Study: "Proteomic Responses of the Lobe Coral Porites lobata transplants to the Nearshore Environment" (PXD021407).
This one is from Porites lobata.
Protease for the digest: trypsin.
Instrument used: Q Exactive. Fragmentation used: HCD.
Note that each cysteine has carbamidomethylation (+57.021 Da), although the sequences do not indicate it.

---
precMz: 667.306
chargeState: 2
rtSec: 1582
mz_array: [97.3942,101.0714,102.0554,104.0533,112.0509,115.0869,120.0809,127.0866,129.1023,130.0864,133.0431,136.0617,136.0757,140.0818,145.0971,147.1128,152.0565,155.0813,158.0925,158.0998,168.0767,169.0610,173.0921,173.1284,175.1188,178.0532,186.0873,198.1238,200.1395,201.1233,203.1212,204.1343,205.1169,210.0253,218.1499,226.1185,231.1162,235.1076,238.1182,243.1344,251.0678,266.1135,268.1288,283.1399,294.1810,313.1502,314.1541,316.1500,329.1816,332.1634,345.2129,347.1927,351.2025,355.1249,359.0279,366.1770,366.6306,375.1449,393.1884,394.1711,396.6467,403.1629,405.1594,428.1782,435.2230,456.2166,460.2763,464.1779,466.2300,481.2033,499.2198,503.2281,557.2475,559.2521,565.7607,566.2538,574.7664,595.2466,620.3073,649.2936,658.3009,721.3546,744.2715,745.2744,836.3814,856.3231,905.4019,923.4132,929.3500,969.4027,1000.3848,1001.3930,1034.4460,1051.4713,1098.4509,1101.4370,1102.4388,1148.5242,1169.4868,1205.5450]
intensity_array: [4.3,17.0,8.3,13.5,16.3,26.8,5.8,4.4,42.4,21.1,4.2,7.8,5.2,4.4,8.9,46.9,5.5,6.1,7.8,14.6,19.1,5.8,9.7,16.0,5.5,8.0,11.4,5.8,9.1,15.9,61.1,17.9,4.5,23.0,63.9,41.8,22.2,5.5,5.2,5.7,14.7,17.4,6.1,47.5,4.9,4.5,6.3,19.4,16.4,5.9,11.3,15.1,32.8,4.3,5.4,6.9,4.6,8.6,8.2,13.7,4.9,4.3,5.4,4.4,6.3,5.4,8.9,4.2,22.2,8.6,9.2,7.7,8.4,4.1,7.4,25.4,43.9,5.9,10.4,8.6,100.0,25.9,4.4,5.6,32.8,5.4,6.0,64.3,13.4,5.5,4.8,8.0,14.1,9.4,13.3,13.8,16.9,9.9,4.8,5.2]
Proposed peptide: QGPQSDTCLEAK
Probability: 99%
Elemental formula: C53H88N16O22S
Theoretical neutral mass: 1332.5980 Da
Backbone bonds with an ion: 11 of 11
Protein match: serine--tRNA ligase (PLOB_00046572, A0ABN8PTH4)
Residues: 519-530
Organism: Porites lobata
Order not fixed by the main ion series: none
Fragment matches: 658.3009: precursor-H2O++, 923.4132: y8, 218.1499: y2, 283.1399: b3, 147.1128: y1, 574.7664: y10++, 129.1023: y1-H2O, 226.1185: internal PQ, 836.3814: y7, 721.3546: y6, 566.2538: y10-NH3++, 130.0864: y1-NH3, 168.0767: b2-H2O, 266.1135: b3-NH3, 101.0714: a1, 329.1816: y3-H2O, 201.1233: y2-NH3, 347.1927: y3, 1034.4460: y9-NH3, 394.1711: b4-NH3, 1098.4509: b10-H2O, 186.0873: b2, 620.3073: y5, 1148.5242: y10, 1051.4713: y9, 200.1395: y2-H2O, 460.2763: y4, 481.2033: b5-NH3, 102.0554: imm E, 393.1884: b4-H2O, 158.0925: a2, 565.7607: y10-H2O++, 155.0813: internal GP, 905.4019: y8-H2O, 595.2466: b6-H2O, 169.0610: b2-NH3, 198.1238: internal PQ-CO, 243.1344: internal LE, 969.4027: b9-H2O, 856.3231: b8-H2O, 1205.5450: y11, 1169.4868: b11-H2O, 313.1502: internal PQS, 428.1782: internal PQSD, 127.0866: internal GP-CO, 403.1629: internal CLE, 133.0431: imm C(cam)